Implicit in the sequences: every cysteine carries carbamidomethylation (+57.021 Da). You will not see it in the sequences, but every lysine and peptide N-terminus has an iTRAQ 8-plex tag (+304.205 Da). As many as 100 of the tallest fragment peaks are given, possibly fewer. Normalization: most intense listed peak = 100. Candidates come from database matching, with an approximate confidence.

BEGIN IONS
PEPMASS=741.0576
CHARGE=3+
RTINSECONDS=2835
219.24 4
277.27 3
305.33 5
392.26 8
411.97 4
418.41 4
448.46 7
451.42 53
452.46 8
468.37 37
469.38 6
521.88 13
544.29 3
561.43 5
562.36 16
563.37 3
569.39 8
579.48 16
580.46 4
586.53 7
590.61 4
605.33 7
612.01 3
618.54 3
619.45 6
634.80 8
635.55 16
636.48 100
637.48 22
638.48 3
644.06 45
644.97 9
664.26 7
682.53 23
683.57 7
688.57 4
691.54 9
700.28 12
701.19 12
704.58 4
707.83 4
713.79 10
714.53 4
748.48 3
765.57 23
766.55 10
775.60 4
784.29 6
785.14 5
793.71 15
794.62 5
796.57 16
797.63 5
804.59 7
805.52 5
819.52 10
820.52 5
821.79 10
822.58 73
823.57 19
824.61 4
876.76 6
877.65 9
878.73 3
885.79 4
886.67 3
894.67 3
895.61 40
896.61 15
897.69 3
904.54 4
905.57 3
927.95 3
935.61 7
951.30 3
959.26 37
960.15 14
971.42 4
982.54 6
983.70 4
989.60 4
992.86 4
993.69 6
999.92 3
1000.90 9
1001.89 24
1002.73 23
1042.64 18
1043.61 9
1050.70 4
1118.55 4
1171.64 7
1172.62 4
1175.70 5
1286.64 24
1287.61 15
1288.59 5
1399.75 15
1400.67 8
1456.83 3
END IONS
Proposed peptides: {"YTLNVM[Oxidation]EDLGEGQK": "99%"}
Modified residues: oxidation on M6; Monoisotopic mass: 2220.1558 Da; Precursor mass error: -2.2 ppm; Backbone bonds with an ion: 13 of 13; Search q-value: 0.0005; Source protein: Plastin-3 (Pls3, Q63598); Residues: 505-518; Residues the ladder does not order: none
Annotation: 451.42 [y1] | 579.48 [y2] | 636.48 [y3] | 765.57 [y4] | 822.58 [y5] | 935.61 [y6] | 1050.70 [y7] | 590.61 [y8 2+] | 713.79 [y10 2+] | 468.37 [b1] | 569.39 [b2] | 682.53 [b3] | 796.57 [b4] | 895.61 [b5] | 1042.64 [b6] | 521.88 [b6 2+] | 1171.64 [b7] | 586.53 [b7 2+] | 1286.64 [b8] | 644.06 [b8 2+] | 1399.75 [b9] | 700.28 [b9 2+] | 1456.83 [b10] | 793.71 [b11 2+] | 561.43 [y2-H2O] | 562.36 [y2-NH3] | 619.45 [y3-NH3] | 748.48 [y4-NH3] | 804.59 [y5-H2O] | 691.54 [b9-H2O 2+] | 877.65 [y13 2+ or b5-H2O] | 452.46 [y1 isotope] | 469.38 [b1 isotope] | 563.37 [y2-NH3 isotope] | 580.46 [y2 isotope] | 637.48 [y3 isotope] | 683.57 [b3 isotope] | 766.55 [y4 isotope] | 797.63 [b4 isotope] | 823.57 [y5 isotope] | 896.61 [b5 isotope] | 1043.61 [b6 isotope] | 1172.62 [b7 isotope] | 1287.61 [b8 isotope] | 1400.67 [b9 isotope]

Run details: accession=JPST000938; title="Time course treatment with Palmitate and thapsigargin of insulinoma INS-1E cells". Species sampled: Rattus rattus. Rat INS-1E insulinoma cells were treated with palmitate or thapsigargin over a time course (0, 4, 16, 24 h) in biological duplicate, each set labelled with iTRAQ 8-plex. The study maps the beta-cell proteome response to lipotoxicity and ER stress. The digestion used trypsin. Instrument: LTQ Orbitrap Velos; fragmentation: CID. Fragment m/z values are accurate only to about 0.5.